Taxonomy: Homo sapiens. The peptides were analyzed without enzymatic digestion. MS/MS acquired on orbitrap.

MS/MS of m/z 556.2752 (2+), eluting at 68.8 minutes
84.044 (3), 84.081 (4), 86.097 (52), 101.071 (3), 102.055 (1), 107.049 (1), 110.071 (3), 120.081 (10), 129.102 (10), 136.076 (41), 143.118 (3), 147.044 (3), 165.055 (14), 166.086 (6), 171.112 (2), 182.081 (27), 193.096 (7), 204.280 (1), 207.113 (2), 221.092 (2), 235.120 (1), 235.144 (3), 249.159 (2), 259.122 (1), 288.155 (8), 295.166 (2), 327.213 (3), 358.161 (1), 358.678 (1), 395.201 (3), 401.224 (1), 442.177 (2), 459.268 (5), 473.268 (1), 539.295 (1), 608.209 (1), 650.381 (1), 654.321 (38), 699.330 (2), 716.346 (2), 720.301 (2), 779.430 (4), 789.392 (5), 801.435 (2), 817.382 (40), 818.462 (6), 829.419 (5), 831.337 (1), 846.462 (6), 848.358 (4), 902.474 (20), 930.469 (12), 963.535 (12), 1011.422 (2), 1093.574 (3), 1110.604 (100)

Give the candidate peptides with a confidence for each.
GIRPDDYLY (99%)

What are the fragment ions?
y1 +Y: 182.08
y2 +L: 295.17
b2 +GI: 171.11
b3 +R: 327.21
b5 +PD: 539.30
b6 +D: 654.32
b7 +Y: 817.38
b8 +L: 930.47
a2: 143.12
a7: 789.39
a8: 902.47
immonium L/I: 86.10
immonium Y: 136.08

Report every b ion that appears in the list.
b2, b3, b5, b6, b7 and b8.

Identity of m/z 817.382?
At m/z 817.382: b7, corresponding to the first 7 residues (GIRPDDY), charge 1+.